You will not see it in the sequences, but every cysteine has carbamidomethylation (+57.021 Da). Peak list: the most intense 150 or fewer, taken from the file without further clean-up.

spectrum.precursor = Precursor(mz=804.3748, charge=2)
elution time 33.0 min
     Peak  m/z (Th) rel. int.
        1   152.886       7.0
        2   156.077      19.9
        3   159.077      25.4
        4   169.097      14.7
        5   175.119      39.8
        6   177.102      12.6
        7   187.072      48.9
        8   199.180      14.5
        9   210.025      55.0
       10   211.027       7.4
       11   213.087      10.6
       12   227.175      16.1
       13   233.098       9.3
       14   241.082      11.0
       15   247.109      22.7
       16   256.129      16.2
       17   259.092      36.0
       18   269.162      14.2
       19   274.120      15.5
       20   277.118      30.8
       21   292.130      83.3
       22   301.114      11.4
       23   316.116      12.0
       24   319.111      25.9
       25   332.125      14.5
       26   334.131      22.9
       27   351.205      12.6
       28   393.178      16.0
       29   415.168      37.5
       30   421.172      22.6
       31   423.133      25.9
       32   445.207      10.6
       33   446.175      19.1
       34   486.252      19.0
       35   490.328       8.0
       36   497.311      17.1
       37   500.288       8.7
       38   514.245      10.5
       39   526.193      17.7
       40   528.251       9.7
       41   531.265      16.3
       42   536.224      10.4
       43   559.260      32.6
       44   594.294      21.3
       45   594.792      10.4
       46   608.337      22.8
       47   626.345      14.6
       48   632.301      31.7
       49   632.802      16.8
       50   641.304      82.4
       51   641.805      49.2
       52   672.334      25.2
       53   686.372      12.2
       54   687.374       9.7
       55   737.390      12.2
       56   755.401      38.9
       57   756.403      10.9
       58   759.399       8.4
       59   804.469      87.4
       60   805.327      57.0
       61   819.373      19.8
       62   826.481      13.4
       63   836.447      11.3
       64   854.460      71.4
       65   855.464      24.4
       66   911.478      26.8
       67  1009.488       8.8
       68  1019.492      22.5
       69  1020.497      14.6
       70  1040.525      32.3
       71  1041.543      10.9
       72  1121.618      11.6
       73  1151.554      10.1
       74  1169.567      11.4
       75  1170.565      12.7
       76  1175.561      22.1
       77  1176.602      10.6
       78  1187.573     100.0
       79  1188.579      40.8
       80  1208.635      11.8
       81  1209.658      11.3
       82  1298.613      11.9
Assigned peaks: y7 = 819.373, y9 = 1019.492, y11 = 1187.573, y11^2 = 594.294, b3 = 292.130, b4 = 421.172, b11 = 1175.561, y2-H2O = 259.092, y3-H2O = 316.116, y11-H2O = 1169.567, y11-NH3 = 1170.565, y12-H2O = 1298.613, b3-H2O = 274.120, a4 = 393.178, internal-PAS = 256.129, internal-FEPA = 445.207, internal-PASLK = 497.311, y11^2 13C = 594.792, y9 13C = 1020.497, y11 13C = 1188.579
Suggested sequence: SGFEPASLKEEVGEE
Confidence: 90%
Chemical formula: C69H106N16O28
Precursor error: -0.7 ppm
Matched intensity: 27%
Bond coverage: 5 of 14
Species: Homo sapiens
Observed mass: 1606.735 Da

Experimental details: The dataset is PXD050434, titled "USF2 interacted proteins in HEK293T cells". The specimen is from Homo sapiens. Conditions of this sample: strain: HEK293T; material: cells; genotype: overexpression of GFP-USF2; treatment: GFP-Trap pull-down (bait GFP-USF2); extract: GFP-Trap eluate. The protein sample was treated with trypsin for digestion. Which instrument and fragmentation? Orbitrap Exploris 240 and HCD.